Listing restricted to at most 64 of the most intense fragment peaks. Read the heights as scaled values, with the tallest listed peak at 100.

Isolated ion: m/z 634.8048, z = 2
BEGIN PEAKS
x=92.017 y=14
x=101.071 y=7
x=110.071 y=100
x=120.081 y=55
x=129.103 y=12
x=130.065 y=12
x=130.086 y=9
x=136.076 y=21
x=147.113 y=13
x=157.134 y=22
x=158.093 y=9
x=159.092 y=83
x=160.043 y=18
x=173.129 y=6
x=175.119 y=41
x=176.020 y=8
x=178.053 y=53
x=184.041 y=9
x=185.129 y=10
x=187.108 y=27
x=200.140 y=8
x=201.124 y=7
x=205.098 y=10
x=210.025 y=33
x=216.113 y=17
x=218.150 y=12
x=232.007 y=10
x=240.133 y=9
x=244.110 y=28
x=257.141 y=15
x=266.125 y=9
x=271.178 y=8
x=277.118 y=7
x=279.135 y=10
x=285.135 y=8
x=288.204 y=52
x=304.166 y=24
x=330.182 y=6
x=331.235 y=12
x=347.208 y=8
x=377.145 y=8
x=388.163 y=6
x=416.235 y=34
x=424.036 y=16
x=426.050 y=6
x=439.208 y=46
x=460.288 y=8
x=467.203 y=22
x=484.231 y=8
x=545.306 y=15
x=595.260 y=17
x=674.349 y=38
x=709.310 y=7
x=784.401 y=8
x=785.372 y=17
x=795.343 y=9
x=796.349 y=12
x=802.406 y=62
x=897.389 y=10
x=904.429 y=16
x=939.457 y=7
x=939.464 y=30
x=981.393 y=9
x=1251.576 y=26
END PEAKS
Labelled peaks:
175.119 y1 +R
288.204 y2 +L
545.306 y4 +QE
674.349 y5 +E
802.406 y6 +Q
939.464 y7 +H
467.203 b4
595.260 b5 +Q
158.093 y1-17
271.178 y2-17
784.401 y6-18
785.372 y6-17
439.208 a4
484.231 int. AFHQ
101.071 Q immonium
110.071 H immonium
120.081 F immonium
Putative peptide: (pyro)-QAFHQEQELR
Match probability: 0.99
Elemental formula: C55H81N17O18; Calculated monoisotopic mass: 1267.5945 Da; Protein's organism: Mus musculus

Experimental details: The sample is from Mus musculus. Experimental condition: strain: C57BL/6J; material: testis; time: 8 weeks of age; extract: calmodulin immunoprecipitation eluate. Enzyme: trypsin. Measurements were performed with Q Exactive HF as the instrument. Peaks come from MaxQuant's processed lists, in which most multiply charged fragments are given as 1+.